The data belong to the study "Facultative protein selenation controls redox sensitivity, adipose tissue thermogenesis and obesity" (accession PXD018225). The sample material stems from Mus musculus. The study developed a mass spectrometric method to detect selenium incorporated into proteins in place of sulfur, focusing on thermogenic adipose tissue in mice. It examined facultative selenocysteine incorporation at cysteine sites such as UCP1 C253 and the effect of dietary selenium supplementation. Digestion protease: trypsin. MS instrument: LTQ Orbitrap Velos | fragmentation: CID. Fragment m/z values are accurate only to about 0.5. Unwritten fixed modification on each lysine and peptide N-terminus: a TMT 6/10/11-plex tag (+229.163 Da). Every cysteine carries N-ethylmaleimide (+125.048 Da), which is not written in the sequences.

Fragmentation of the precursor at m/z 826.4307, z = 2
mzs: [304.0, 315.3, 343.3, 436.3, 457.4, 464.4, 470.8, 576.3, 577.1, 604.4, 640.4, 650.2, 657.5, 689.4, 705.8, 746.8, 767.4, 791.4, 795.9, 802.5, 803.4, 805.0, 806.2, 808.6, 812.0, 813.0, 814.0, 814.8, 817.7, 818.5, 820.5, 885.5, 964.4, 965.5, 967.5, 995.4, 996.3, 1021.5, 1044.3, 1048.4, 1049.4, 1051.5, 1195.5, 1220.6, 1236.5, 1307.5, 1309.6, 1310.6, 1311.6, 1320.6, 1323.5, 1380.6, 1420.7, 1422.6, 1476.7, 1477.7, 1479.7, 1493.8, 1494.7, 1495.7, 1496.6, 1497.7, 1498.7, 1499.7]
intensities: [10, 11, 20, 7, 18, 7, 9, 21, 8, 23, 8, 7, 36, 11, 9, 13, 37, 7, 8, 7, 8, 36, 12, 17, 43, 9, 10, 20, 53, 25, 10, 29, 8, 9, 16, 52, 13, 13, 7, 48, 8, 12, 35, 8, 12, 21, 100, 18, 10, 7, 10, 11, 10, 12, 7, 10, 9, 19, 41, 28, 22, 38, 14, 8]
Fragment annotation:
  657.5 y7
  885.5 y8
  1048.4 y9
  1195.5 y10
  1309.6 y11
  343.3 b1
  457.4 b2
  604.4 b3
  767.4 b4
  995.4 b5
  1236.5 b8
  1307.5 b9
  1420.7 b10
  1477.7 b11
  640.4 y7-NH3
  315.3 a1
  576.3 a3
  967.5 a5
  817.7 prec-H2O 2+
  996.3 b5 iso1
  1049.4 y9 iso1
  1310.6 y11 iso1
ID: INFYCPGSALGR
Confidence in the match: 99%
Runners-up: none
Mods: only the fixed ones
Chemical formula: C72[13C]4H115N18[15N]O20S
Precursor mass error: +4.7 ppm
Measured neutral mass: 1650.847 Da
Residues whose order the peaks leave open: P6-S8